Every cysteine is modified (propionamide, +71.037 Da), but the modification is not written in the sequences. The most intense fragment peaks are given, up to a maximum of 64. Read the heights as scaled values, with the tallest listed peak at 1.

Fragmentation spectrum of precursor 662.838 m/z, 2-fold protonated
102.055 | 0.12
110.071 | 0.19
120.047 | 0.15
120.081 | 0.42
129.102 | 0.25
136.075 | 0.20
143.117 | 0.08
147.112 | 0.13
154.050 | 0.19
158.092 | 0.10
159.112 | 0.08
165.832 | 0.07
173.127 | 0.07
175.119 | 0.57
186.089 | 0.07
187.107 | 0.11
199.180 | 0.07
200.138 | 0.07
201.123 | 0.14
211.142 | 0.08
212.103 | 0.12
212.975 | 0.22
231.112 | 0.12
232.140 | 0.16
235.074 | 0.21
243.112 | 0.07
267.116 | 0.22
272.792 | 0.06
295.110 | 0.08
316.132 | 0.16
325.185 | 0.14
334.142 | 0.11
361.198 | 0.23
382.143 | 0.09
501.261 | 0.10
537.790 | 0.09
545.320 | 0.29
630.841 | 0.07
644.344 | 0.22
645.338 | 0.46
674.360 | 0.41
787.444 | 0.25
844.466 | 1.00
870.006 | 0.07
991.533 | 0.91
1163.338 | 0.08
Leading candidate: VSM(ox)FGLEAIWR
Conf.: 0.99
Matched intensity: 60% | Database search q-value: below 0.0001 | Source protein: Sarcosine dehydrogenase (SARDH, E1BB28) | Location: 835-845 | Residues whose order the peaks leave open: V1-S2, A8-I9
Assigned peaks: y7 at 844.47 | y8 at 991.53 | y1 at 175.12 | immonium F at 120.08 | y5 at 674.36 | y4 at 545.32 | y6 at 787.44 | y2 at 361.20 | int(M(ox)F-CO) at 267.12 | int(SM(ox)) at 235.07 | b3-H2O at 316.13 | immonium E at 102.06 | b2 at 187.11 | b3 at 334.14 | y1-NH3 at 158.09 | int(SM(ox)F) at 382.14 | int(M(ox)F) at 295.11 | a2 at 159.11 | parent-CH4SO++ at 630.84

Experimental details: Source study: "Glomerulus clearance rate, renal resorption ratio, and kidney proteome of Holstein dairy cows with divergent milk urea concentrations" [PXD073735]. organism=Bos taurus. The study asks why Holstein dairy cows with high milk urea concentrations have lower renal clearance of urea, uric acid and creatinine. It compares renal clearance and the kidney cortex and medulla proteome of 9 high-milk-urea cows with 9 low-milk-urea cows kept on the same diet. The sample: strain: German Holstein; material: kidney cortex and medulla; medium: total mixed ration, 15% crude protein. The proteins underwent trypsin digestion. MS/MS acquired on Q Exactive HF.